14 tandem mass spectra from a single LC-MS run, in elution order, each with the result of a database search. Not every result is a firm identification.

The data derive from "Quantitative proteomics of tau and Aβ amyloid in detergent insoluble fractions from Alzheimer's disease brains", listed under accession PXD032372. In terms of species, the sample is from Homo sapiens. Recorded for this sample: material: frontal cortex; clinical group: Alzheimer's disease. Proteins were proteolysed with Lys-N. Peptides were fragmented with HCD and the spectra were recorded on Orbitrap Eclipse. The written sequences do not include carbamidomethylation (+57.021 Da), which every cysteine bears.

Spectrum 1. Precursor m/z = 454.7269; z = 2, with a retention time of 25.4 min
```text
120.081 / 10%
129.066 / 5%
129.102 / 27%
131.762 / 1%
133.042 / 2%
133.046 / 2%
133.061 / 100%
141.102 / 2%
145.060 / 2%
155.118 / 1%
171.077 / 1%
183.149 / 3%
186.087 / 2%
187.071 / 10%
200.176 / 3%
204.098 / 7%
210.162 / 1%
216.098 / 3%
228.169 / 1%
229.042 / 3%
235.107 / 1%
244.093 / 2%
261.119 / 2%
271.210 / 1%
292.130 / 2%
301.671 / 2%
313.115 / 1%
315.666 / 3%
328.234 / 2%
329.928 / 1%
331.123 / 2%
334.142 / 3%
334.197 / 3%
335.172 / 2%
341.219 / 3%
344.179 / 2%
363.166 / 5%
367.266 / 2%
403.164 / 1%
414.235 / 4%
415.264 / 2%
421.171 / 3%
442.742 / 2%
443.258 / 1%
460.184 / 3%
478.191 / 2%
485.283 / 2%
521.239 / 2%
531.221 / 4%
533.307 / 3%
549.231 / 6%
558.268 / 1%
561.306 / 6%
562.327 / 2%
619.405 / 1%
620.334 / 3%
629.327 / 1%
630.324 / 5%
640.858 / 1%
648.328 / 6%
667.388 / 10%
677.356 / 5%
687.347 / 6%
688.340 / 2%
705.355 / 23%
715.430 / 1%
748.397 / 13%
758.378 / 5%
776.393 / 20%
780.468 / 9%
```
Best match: KVGEFSGAN [99%]
Modifications: none; Precursor error: -0.8 ppm
Marked peaks: y1 (133.061) | b7 (705.355) | b8 (776.393) | a8 (748.397) | y2-NH3 (187.071) | F immonium (120.081) | y2 (204.098) | b5 (561.306) | b7-H2O (687.347) | b6 (648.328) | a7 (677.356) | b6-H2O (630.324) | b8-H2O (758.378) | GA internal (129.066) | FSGA internal (363.166) | b4 (414.235) | SGA internal (216.098) | a5 (533.307) | a2 (200.176) | b6-H2O++ (315.666) | GEFS internal (421.171) | GEF internal (334.142) | y5-NH3 (478.191) | y3-NH3 (244.093) | y4-NH3 (331.123) | b7-H2O++ (344.179) | y3 (261.119) | SG internal (145.060) | FSG internal (292.130) | y2-H2O (186.087) | b2 (228.169) | b2-H2O (210.162) | FS internal (235.107)

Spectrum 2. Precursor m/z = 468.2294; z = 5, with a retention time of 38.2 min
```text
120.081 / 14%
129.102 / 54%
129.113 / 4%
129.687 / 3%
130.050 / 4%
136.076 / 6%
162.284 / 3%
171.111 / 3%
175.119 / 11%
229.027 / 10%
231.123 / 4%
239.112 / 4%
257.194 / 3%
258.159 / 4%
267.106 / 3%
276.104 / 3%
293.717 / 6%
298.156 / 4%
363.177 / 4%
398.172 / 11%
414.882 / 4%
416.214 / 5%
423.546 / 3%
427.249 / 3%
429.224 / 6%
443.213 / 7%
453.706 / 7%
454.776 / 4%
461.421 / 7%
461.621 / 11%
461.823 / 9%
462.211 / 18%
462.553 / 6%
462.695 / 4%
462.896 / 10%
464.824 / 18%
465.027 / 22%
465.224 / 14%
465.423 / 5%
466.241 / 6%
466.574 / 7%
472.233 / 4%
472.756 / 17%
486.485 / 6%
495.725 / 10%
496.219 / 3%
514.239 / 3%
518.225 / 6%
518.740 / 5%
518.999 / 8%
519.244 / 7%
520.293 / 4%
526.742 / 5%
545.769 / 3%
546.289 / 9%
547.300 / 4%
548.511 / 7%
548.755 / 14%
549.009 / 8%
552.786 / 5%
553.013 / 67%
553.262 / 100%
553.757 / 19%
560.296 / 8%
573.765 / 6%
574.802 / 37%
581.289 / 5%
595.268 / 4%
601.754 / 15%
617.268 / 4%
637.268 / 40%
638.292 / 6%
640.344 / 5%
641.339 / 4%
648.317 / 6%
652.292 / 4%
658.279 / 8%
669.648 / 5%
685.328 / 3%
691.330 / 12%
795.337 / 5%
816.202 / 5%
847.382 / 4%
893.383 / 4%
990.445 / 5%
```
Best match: KHEERQDEHGFISREFHR [99%]
Modifications: none; Precursor error: -2.2 ppm
Marked peaks: y13+++ (553.262) | y9++ (574.802) | prec-NH3^5 13C (465.027) | prec-NH3^5 (464.824) | b7++ (462.211) | y7++ (472.756) | F immonium (120.081) | prec-NH3^5 13C2 (465.224) | y16+++ (691.330) | y1 (175.119) | y8++ (546.289) | b7-NH3++ (453.706) | y15+++ (648.317) | y10+++ (429.224) | b8-NH3++ (518.225) | b8++ (526.742) | y6++ (416.214) | prec-NH3^5 13C3 (465.423) | y11+++ (472.233) | b9++ (595.268) | R immonium (129.113)

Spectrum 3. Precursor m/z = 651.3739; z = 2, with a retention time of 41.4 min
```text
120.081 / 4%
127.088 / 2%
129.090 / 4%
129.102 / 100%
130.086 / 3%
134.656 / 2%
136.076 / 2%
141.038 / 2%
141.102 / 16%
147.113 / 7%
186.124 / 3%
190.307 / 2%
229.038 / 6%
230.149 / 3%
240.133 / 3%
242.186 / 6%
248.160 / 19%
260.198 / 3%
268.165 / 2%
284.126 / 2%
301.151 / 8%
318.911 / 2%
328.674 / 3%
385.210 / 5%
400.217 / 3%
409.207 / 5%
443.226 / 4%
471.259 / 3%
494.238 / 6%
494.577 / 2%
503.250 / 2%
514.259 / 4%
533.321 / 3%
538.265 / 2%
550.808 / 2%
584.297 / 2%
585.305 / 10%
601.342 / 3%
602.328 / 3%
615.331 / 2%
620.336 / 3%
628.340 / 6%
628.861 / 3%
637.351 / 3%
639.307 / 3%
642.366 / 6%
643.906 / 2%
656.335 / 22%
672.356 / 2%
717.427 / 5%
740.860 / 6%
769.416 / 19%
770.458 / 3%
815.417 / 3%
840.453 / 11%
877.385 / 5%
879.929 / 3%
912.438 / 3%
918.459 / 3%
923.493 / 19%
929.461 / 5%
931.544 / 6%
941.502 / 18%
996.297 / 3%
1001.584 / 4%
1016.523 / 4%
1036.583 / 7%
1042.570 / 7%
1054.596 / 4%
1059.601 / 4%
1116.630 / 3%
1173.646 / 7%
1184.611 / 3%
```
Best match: KNQTLTENLLK [90%]
Modifications: none; Precursor error: -1.4 ppm
Marked peaks: y1-H2O (129.102) | y10 (1173.646) | b9 (1042.570) | y1 (147.113) | y2-H2O (242.186) | prec-H2O++ (642.366) | y8 (931.544) | b8 (929.461) | y6 (717.427) | y9 (1059.601) | y2 (260.198) | b7 (815.417) | y1-NH3 (130.086) | b8-NH3 (912.438)

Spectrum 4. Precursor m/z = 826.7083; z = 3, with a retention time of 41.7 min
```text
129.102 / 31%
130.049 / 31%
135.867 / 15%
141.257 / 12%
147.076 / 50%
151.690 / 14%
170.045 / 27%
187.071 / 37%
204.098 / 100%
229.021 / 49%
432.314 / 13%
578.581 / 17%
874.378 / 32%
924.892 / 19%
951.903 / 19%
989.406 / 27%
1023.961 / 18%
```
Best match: KVDEDSAEDTQSNDGKEVVEVGQ [90%]
Modifications: none; Precursor error: -0.4 ppm
Marked peaks: y2 (204.098) | y1 (147.076) | y2-NH3 (187.071) | b8 (874.378) | y1-NH3 (130.049) | b9 (989.406) | b17++ (924.892) | b19++ (1023.961)

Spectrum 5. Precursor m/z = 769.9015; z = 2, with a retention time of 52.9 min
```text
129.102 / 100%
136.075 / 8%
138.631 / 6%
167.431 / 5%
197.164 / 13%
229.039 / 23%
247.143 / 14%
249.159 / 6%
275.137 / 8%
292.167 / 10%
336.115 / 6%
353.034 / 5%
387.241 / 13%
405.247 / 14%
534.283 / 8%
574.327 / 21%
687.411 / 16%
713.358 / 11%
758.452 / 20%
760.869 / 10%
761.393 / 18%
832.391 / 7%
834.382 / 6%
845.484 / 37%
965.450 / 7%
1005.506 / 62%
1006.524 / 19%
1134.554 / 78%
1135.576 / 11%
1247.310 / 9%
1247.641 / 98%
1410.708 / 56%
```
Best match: KYLECSALTQRGL [99%]
Modifications: only the fixed ones; Precursor error: -2.5 ppm
Marked peaks: y11 (1247.641) | y10 (1134.554) | y9 (1005.506) | y12 (1410.708) | y8 (845.484) | y5 (574.327) | y7 (758.452) | prec-NH3++ (761.393) | y6 (687.411) | b3 (405.247) | b3-H2O (387.241) | b2 (292.167) | b2-NH3 (275.137) | Y immonium (136.075) | b4 (534.283) | b7-H2O (834.382)

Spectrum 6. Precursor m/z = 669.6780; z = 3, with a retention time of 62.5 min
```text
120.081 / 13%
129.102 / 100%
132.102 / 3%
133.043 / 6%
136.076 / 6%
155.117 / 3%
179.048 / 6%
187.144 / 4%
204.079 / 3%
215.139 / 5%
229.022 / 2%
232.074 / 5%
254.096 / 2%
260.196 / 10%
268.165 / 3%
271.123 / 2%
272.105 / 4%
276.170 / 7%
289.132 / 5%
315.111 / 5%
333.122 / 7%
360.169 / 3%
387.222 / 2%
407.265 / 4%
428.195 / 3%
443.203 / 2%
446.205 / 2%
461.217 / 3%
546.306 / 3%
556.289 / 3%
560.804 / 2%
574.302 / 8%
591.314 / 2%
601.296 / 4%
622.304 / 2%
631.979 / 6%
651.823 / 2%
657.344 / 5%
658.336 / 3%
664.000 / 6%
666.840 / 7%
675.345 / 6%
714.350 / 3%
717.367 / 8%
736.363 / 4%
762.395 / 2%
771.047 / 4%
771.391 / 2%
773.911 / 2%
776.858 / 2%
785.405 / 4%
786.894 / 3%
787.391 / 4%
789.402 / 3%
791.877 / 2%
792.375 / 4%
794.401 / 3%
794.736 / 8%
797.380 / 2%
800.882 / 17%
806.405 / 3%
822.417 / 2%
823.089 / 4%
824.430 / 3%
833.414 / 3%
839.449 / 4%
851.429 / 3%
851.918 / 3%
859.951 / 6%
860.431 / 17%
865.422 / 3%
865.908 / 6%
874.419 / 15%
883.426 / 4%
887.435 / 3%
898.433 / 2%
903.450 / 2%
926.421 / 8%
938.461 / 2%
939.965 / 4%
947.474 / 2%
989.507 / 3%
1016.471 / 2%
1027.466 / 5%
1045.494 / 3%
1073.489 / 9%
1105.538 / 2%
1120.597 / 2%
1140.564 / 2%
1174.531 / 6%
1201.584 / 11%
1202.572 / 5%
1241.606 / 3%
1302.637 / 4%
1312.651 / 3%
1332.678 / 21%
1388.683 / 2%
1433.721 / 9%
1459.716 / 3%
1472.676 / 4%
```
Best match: KCATITPDEARVEEFKL [99%]
Modifications: only the fixed ones; Precursor error: -1.0 ppm
Marked peaks: y11 (1332.678) | b14++ (800.882) | b15++ (874.419) | F immonium (120.081) | y2 (260.196) | y12 (1433.721) | y12++ (717.367) | b5 (574.302) | CAT internal (333.122) | y11++ (666.840) | y15++ (859.951) | prec-NH3+++ (664.000) | b6 (675.345) | C(cam) immonium (133.043) | b15-NH3++ (865.908) | CAT-H2O internal (315.111) | b6-H2O (657.344) | b2 (289.132) | b13++ (736.363) | b14-NH3++ (792.375) | y3 (407.265) | b2-NH3 (272.105) | y16++ (939.965) | y1 (132.102) | y14++ (824.430) | b5-H2O (556.289) | b8 (887.435) | b3 (360.169) | y15-NH3++ (851.429) | a5 (546.306) | b4 (461.217) | y9 (1120.597) | b4-H2O (443.203) | b14-H2O++ (791.877) | b11++ (622.304) | b16++ (938.461) | y9++ (560.804) | y13++ (773.911) | b9 (1016.471) | b2-H2O (271.123) | ATIT internal (387.222) | CATI internal (446.205)

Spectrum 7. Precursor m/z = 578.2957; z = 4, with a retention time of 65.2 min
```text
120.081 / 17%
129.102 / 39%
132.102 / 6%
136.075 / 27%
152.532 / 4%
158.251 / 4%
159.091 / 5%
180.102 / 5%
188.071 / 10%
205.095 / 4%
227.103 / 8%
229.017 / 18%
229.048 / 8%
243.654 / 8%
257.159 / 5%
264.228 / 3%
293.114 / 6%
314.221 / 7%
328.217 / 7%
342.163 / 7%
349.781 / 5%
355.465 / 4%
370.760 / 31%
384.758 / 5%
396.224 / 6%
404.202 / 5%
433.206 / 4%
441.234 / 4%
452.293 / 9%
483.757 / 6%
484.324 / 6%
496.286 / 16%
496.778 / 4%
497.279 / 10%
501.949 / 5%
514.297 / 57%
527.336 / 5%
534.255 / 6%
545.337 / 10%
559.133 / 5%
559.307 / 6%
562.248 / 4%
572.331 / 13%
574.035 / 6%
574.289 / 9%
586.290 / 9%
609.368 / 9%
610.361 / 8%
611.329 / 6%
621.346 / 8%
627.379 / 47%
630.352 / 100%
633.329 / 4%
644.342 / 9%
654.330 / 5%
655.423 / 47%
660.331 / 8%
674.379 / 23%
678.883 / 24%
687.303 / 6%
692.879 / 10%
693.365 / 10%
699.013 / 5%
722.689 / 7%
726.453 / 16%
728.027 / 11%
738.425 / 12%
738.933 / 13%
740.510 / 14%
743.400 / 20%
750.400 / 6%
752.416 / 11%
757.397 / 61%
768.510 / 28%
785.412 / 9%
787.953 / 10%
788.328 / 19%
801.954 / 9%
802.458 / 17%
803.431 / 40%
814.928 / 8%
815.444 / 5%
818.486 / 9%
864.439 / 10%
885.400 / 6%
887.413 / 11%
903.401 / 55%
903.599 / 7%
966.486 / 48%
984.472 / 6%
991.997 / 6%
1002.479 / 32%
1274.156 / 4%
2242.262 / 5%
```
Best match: KAQEIDRSNEFKNLREFW [90%]
Modifications: none; Precursor error: -0.7 ppm
Marked peaks: F immonium (120.081) | y17+++ (728.027) | y6 (864.439) | prec-NH3++++ 13C (574.289) | b10++ (586.290) | y15++ (991.997) | prec-NH3++++ (574.035) | y5 (750.400) | W immonium (159.091) | y7++ (496.778) | y1 (205.095)
Likely co-fragmented peptide: KRISGLIYEETRGVL, 3+, precursor 578.67. Ions: y1 (132.102) | b6 (655.423) | b7 (768.510) | y7 (803.431) | y8 (966.486)

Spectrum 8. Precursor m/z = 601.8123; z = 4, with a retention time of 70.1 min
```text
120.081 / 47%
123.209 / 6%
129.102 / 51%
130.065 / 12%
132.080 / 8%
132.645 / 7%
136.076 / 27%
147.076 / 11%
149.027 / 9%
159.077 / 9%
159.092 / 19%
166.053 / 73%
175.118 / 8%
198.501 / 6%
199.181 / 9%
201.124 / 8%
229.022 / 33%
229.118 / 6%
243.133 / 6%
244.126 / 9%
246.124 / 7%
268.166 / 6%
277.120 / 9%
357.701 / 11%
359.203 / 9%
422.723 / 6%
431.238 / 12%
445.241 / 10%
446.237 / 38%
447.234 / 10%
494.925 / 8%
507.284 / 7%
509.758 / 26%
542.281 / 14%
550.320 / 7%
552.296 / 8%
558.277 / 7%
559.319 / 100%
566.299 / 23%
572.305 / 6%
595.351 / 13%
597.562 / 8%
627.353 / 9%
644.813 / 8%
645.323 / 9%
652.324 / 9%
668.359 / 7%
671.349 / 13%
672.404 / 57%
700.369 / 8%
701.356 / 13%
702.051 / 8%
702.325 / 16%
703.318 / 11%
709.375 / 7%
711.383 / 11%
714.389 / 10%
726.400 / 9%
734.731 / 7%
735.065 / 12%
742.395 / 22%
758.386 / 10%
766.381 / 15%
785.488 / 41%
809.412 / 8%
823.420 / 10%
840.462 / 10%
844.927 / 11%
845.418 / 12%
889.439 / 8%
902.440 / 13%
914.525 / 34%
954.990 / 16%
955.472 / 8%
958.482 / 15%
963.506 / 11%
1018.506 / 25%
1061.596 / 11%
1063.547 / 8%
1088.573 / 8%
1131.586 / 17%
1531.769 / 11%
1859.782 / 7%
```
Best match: KRAAAEVNQDYGLDPKIANAIM[Oxidation] [90%]
Modifications: oxidation on M22; Precursor error: -0.6 ppm
Marked peaks: y1 (166.053) | Y immonium (136.076) | b14++ (766.381) | b10++ (542.281) | b14 (1531.769) | b8 (840.462) | b6 (627.353) | b12++ (652.324) | y16++ (889.439) | prec-NH3++++ (597.562) | b20++ (1063.547) | b20+++ (709.375)

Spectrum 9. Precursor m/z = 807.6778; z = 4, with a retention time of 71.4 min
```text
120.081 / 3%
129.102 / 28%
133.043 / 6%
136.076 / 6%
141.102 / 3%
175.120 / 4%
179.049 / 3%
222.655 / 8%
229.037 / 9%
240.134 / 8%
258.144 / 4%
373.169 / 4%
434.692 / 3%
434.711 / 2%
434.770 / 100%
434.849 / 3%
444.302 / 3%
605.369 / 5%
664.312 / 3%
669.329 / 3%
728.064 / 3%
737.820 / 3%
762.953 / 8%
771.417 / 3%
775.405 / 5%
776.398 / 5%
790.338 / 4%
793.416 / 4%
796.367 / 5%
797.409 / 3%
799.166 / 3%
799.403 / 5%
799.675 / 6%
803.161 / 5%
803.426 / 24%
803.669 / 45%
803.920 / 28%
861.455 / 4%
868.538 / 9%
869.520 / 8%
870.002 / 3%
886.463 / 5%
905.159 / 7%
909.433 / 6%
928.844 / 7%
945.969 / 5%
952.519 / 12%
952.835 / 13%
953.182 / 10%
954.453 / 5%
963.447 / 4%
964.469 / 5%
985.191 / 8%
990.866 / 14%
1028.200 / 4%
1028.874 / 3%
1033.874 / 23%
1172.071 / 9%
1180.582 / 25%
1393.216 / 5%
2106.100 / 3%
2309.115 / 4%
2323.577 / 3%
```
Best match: KEDAANNYARGHYTIGKEIIDPVLDRIR [90%]
Modifications: none; Precursor error: -0.8 ppm
Marked peaks: y7++ (434.770) | prec-NH3++++ 13C (803.669) | prec-NH3++++ 13C2 (803.920) | b21++ (1180.582) | prec-NH3++++ (803.426) | y27+++ (1033.874) | y26+++ (990.866) | y25+++ (952.519) | y7 (868.538) | b21-NH3++ (1172.071) | y15++ (869.520) | b2-H2O (240.134) | y3++ (222.655) | y24+++ (928.844) | y23+++ (905.159) | Y immonium (136.076) | y10++ (605.369) | prec-H2O++++ (803.161) | b14++ (796.367) | b2 (258.144) | b3 (373.169) | y1 (175.120) | b12++ (664.312) | y3 (444.302)

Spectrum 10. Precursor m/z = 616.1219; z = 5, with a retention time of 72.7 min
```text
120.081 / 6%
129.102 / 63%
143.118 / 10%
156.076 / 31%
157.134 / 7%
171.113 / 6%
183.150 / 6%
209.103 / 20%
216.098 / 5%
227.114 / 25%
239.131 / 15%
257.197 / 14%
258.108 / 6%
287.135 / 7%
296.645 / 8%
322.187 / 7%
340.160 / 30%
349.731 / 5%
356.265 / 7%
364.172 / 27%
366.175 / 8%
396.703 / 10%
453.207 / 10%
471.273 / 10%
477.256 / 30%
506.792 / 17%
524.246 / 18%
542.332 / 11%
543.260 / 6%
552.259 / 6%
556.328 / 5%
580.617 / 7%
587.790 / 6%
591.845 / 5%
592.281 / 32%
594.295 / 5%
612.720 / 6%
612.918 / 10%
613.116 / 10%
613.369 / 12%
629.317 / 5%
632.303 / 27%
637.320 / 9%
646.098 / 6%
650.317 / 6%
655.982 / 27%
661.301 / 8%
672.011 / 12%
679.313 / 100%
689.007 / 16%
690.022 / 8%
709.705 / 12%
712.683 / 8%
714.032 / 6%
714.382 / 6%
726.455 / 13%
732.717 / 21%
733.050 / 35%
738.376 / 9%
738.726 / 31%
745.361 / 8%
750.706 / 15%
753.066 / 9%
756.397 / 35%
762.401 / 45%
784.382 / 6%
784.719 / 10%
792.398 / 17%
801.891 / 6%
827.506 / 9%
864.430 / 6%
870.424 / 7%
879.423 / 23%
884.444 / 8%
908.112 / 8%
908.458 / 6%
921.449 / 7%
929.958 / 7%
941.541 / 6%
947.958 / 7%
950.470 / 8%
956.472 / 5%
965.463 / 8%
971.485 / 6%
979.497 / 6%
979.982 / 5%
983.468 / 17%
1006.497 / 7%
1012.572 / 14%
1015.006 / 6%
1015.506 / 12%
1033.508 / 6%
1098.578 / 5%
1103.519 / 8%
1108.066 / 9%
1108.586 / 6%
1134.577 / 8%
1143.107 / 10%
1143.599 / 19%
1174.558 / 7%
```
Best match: KRVTQILQSPAFREDLECLIQEQM[Oxidation]K [60%]
Marked peaks: y5 (679.313) | y1-H2O (129.102) | b19+++ (762.401) | y5++ (340.160) | b19++ 13C (1143.599) | y8-H2O++ (524.246) | y6 (792.398) | b6 (726.455) | b5 (613.369) | prec-NH3^5 13C (612.918) | prec-NH3^5 13C2 (613.116) | y19+++ 13C (784.719) | y6++ (396.703) | b19++ (1143.107) | y5-H2O (661.301) | b19-NH3++ (1134.577) | y19+++ (784.382) | F immonium (120.081) | prec-NH3^5 (612.720)

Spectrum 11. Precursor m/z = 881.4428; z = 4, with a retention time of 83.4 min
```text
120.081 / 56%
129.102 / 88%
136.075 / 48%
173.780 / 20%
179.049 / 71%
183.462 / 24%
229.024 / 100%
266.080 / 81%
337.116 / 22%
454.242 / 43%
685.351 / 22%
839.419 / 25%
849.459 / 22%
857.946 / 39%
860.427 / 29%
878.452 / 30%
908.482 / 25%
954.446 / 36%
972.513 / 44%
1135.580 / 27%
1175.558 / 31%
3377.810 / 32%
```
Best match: KWIDIHNPATNEVIGRVPQATKAEM[Oxidation]DAAIASC [60%]
Marked peaks: y2 (266.080) | y1 (179.049) | b17++ (972.513) | b7++ (454.242) | y3 (337.116)

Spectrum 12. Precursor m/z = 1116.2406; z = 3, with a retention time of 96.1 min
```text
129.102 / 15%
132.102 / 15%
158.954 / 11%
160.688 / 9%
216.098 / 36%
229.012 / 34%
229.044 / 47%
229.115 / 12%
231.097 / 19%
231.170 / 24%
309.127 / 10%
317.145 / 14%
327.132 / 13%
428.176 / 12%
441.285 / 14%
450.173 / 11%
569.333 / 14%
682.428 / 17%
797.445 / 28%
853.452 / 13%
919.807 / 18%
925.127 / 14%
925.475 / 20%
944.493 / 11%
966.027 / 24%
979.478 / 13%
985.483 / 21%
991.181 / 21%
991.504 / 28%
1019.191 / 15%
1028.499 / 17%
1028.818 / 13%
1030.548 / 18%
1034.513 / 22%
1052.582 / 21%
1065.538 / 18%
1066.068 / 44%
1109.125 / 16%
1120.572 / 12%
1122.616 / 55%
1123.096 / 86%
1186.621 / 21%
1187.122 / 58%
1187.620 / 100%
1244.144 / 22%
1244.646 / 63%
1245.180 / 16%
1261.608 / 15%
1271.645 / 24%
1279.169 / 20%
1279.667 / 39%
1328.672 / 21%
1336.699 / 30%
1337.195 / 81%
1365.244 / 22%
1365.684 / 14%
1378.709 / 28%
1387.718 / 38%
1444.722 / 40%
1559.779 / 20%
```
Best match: KQLAQIDGTLSTIEFQREALENANTNTEVL [90%]
Modifications: none; Precursor error: -1.6 ppm
Marked peaks: y21-H2O++ (1187.620) | y26-H2O++ (1444.722) | b23++ 13C (1279.667) | b7 (797.445) | y2 (231.170) | b21++ (1186.621) | b23++ (1279.169) | b6 (682.428) | y1 (132.102) | b4 (441.285) | b5 (569.333)

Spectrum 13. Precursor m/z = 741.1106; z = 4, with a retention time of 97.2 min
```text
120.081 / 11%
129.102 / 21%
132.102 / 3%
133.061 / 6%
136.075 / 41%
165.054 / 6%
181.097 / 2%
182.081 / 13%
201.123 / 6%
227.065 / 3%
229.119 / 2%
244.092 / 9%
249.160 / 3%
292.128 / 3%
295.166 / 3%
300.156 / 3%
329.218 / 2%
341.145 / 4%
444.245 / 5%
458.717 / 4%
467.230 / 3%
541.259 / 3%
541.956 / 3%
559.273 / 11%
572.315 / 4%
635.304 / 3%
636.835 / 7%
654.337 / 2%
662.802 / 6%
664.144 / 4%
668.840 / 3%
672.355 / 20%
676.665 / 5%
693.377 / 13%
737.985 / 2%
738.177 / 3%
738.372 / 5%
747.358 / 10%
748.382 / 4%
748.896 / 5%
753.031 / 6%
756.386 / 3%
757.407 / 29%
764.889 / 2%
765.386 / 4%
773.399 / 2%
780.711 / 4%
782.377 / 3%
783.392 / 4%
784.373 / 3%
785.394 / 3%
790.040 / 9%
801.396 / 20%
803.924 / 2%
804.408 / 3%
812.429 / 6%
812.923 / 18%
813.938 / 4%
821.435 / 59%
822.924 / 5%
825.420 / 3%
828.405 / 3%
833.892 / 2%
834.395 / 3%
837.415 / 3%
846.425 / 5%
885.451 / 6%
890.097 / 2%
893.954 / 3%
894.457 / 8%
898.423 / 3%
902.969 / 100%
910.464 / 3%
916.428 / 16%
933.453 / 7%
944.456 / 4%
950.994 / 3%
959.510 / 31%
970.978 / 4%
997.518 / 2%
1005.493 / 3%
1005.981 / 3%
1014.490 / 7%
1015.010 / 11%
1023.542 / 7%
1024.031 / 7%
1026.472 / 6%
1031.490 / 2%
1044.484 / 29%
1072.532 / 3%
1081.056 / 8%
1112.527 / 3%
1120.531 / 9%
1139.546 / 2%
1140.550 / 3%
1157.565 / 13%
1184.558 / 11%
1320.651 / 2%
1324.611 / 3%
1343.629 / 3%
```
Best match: KYDLDFKSPDDPSRYISPDQLADLY [99%]
Modifications: none; Precursor error: +1.8 ppm
Marked peaks: Y immonium (136.075) | y8-H2O (916.428) | y1 (182.081) | b20++ (1184.558) | F immonium (120.081) | b19+++ (747.358) | b20+++ (790.040) | b19++ (1120.531) | b17++ (1014.490) | y18++ (1026.472) | b11++ (662.802) | b17+++ (676.665) | b16++ (970.978) | PDQ internal (341.145) | y2 (295.166) | b5 (635.304) | y7 (837.415) | b17-NH3++ (1005.981) | b17-H2O++ (1005.493) | b11 (1324.611) | LAD internal (300.156) | b6 (782.377) | b7 (910.464) | b8 (997.518)
Likely co-fragmented peptide: KSIDDLEDQLYQQLEQNRRLTNEL, 4+, precursor 741.13. Ions: y1 (132.102) | b3 (329.218) | b4 (444.245) | b5 (559.273) | b6 (672.355) | b7 (801.396) | b9 (1044.484) | b10 (1157.565)

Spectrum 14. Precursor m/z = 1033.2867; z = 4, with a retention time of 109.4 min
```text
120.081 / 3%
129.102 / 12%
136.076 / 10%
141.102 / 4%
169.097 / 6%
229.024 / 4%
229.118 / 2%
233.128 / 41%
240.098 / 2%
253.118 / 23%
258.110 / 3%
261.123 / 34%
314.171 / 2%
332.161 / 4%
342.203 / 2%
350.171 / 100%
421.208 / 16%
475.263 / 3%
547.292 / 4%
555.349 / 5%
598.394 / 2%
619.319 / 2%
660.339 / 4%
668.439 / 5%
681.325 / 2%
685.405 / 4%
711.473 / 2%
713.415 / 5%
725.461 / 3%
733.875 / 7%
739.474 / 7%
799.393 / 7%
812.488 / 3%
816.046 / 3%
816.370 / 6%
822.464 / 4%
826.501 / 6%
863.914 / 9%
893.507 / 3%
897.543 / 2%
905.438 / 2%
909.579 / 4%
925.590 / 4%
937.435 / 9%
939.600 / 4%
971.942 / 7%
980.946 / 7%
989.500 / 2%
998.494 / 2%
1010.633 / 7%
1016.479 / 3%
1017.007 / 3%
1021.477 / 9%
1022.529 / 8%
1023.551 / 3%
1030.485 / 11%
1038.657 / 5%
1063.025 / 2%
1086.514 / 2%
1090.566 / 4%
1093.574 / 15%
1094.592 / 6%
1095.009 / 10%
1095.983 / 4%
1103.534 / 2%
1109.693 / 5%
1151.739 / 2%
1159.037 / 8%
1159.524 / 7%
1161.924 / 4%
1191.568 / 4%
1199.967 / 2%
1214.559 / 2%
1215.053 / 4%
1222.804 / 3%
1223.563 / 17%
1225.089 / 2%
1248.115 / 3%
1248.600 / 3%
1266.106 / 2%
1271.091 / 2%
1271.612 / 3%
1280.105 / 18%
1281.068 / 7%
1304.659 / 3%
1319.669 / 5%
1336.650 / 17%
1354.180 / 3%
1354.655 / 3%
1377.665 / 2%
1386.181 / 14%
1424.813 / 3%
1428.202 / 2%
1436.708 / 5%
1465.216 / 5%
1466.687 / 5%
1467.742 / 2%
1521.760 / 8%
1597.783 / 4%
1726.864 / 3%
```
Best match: KQFAPIHAEAPEFMEM[Oxidation]SVEQEILVTGIKVVDLLAPYA [99%]
Modifications: oxidation on M16; Precursor error: +0.5 ppm
Marked peaks: y3 (350.171) | PY-CO internal (233.128) | PY internal (261.123) | y2 (253.118) | b22++ (1280.105) | b21++ (1223.563) | b23++ (1336.650) | y4 (421.208) | b10 (1093.574) | b24++ (1386.181) | b18++ (1030.485) | b19++ (1095.009) | Y immonium (136.076) | b18-H2O++ (1021.477) | b16++ (937.435) | b15++ (863.914) | b27++ (1521.760) | b20++ (1159.037) | b9 (1022.529) | b17++ (980.946) | b14++ (799.393) | b13++ (733.875) | b17-H2O++ (971.942) | AP internal (169.097) | b26++ (1465.216) | b12 (1319.669) | b25++ (1436.708) | b7 (822.464) | b31+++ (1161.924) | y3-H2O (332.161) | b14 (1597.783) | b12++ (660.339) | b6 (685.405) | AP-CO internal (141.102) | b10++ (547.292) | b29+++ (1090.566) | b21-NH3++ (1215.053) | b21+++ (816.046) | b2-H2O++ (120.081) | b8 (893.507) | b4 (475.263) | EQ internal (258.110) | VVD internal (314.171) | b25-NH3++ (1428.202) | PIHAEA internal (619.319) | b19-NH3++ (1086.514) | DLL internal (342.203) | VE internal (229.118) | b22-H2O++ (1271.091) | EQ-H2O internal (240.098) | b21-H2O++ (1214.559) | b24-NH3++ (1377.665)